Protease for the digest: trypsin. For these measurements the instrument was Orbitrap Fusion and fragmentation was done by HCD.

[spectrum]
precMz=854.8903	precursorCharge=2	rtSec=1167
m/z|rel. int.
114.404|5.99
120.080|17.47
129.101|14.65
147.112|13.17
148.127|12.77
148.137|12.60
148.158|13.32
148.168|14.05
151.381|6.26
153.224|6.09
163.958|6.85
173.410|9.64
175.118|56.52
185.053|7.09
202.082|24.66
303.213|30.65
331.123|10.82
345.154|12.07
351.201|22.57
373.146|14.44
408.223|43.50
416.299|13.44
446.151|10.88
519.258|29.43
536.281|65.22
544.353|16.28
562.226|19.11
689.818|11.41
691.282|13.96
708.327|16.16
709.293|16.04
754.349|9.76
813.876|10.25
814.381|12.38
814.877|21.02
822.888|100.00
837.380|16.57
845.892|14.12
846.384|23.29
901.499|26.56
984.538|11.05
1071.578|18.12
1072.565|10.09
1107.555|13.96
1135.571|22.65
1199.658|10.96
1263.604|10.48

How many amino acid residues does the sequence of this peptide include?
14 residues.

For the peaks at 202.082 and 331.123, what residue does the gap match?
The spacing of 129.041 matches glutamate (E), whose residue mass is 129.043.

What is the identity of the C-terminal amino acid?
The residue is arginine (R).

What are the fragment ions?
y1 +R (175.118), y2 +K (303.213), y3 +I (416.299), y4 +Q (544.353), y7 +GNW (901.499), y9 +SM[+15.9949] (1135.571), y10 +Q (1263.604), y11 2+ +D (689.818), y12 2+ +E (754.349), b2 +SN (202.082), b3 +E (331.123), b4 +D (446.151), y8-CH4SO (984.538), b2-NH3 (185.053), precursor-CH4SO 2+ (822.888), precursor-H2O 2+ (845.892), precursor-NH3 2+ (846.384)

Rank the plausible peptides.
SNEDQSM[+15.9949]GNWQIKR - high